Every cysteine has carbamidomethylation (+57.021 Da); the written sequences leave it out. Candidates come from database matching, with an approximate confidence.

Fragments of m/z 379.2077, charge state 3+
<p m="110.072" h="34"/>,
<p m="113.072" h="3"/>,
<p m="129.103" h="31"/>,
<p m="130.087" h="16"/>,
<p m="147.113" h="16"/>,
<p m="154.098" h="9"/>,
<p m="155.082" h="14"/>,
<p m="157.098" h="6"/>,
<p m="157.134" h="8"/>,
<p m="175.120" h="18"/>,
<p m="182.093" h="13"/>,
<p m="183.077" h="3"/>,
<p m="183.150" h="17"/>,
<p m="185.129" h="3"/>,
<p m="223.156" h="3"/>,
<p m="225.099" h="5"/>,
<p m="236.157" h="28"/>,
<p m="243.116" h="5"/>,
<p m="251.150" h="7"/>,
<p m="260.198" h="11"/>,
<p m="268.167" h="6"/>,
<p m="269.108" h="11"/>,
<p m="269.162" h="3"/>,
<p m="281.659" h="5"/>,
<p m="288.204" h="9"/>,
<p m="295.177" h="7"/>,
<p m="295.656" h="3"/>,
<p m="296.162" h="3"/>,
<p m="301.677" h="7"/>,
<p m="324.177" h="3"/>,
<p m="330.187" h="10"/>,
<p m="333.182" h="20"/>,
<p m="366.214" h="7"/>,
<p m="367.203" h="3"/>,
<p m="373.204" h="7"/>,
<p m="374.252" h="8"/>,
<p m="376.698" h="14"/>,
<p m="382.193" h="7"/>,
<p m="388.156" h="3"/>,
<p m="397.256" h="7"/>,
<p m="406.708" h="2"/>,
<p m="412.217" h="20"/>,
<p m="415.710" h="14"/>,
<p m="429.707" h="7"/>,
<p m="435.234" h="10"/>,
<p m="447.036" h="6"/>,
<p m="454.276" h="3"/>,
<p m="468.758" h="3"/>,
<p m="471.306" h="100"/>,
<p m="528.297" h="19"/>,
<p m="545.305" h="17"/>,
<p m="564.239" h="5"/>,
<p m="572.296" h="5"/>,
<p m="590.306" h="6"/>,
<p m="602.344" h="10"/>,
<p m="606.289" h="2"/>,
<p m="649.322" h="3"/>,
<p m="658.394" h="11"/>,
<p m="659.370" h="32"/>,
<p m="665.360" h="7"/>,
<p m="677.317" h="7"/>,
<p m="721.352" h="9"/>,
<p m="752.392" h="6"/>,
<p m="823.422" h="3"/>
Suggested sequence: QAIASHMHLK
Assignment confidence: confident, 99%
Mods: none
Formula: C49H82N16O13S
Mass error: +3.9 ppm
Bonds covered: 8 of 9
Taxon: Homo sapiens
Precursor neutral mass: 1134.601 Da
Stretches of unproven order: Q1-A2
What each peak is: 110.072 = Imm-H; 129.103 = y1-H2O; 130.087 = y1-NH3; 147.113 = y1; 182.093 = b2-H2O; 183.077 = b2-NH3; 260.198 = y2; 295.177 = b3-H2O; 295.656 = b6-H2O 2+; 296.162 = b3-NH3; 333.182 = y5 2+; 366.214 = b4-H2O; 367.203 = b4-NH3; 373.204 = p-H2O 3+; 376.698 = y6 2+; 382.193 = int. MHL; 397.256 = y3; 412.217 = y7 2+; 429.707 = b8-H2O 2+; 468.758 = y8 2+; 528.297 = y4; 590.306 = b6-H2O; 665.360 = y5; 721.352 = b7-H2O; 752.392 = y6; 823.422 = y7

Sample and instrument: This one is from Homo sapiens. The peptides come from proteins digested with trypsin. The experiment used HCD for fragmentation.